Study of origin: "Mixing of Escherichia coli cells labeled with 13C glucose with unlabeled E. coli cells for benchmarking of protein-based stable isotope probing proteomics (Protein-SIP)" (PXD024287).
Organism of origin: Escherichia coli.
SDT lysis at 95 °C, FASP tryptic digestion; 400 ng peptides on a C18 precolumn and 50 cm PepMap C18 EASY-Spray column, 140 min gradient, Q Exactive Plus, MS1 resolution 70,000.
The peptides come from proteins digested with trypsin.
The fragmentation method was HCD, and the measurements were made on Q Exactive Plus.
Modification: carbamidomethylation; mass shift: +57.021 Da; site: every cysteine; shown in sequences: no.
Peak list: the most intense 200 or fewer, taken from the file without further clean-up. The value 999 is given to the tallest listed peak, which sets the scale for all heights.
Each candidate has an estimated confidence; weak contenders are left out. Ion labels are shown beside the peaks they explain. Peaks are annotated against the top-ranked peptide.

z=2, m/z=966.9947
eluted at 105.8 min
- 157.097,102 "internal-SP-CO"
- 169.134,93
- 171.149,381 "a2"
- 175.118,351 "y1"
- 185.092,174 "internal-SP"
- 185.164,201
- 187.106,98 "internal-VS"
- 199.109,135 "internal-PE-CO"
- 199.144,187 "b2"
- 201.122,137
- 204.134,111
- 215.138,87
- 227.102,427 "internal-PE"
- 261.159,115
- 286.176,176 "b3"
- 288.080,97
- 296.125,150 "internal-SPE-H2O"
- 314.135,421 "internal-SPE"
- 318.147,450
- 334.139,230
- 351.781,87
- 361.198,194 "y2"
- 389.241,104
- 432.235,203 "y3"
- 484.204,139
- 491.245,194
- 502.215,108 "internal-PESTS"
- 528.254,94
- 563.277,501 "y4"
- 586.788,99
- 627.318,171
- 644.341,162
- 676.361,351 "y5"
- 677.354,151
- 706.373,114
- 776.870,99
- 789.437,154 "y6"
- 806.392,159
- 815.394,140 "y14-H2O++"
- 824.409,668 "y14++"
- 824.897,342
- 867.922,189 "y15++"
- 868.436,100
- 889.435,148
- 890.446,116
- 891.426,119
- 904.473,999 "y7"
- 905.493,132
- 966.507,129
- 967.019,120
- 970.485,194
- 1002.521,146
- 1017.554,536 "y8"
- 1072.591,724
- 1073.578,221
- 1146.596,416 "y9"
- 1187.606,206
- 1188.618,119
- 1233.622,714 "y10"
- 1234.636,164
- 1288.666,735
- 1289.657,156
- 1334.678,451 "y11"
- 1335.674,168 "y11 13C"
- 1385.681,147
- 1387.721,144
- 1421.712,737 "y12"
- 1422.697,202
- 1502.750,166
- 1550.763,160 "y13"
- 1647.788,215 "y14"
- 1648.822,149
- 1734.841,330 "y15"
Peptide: VVSPESTSEIDIIMAWR 99%
Modifications: none | Chemical formula: C85H137N21O28S | Theoretical neutral mass: 1931.9663 Da | Precursor mass error: +4.4 ppm | Explained intensity: 56% | Bond coverage: 15 of 16 | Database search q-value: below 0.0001 | Taxon: Escherichia coli | Measured neutral mass: 1931.975 Da | Order taken from the database: none